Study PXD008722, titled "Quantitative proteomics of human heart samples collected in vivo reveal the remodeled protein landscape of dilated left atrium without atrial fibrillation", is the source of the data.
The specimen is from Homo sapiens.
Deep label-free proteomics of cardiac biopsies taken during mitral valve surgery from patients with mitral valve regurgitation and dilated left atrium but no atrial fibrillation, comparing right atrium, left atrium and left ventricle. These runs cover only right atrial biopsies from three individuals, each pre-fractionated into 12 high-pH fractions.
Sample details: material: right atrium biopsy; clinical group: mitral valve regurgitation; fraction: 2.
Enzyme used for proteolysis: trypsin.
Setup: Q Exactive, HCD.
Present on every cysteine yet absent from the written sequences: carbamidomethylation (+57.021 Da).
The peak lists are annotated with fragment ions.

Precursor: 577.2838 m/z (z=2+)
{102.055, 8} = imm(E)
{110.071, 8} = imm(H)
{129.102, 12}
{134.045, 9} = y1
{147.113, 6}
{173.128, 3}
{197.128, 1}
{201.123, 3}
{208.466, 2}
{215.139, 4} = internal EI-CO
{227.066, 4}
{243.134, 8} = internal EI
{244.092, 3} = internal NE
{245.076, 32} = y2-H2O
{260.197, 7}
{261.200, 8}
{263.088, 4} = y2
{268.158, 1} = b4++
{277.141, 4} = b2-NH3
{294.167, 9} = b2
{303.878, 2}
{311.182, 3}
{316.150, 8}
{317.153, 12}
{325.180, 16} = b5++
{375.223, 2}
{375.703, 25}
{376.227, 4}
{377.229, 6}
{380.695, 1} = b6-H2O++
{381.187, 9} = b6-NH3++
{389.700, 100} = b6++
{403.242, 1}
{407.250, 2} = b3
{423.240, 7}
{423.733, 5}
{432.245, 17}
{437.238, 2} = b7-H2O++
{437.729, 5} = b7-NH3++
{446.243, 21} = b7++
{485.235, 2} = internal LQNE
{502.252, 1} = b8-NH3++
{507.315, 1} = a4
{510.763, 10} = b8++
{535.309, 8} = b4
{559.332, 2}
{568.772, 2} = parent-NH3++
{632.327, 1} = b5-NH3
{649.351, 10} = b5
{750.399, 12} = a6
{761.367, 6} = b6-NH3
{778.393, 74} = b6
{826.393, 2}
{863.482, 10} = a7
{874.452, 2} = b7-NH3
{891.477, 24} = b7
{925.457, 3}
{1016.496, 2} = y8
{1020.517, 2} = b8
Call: HRLQNEIED [99%]
Explained intensity: 74%
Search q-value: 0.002
Specificity: one end was not made by the enzyme
Order not fixed by the main ion series: none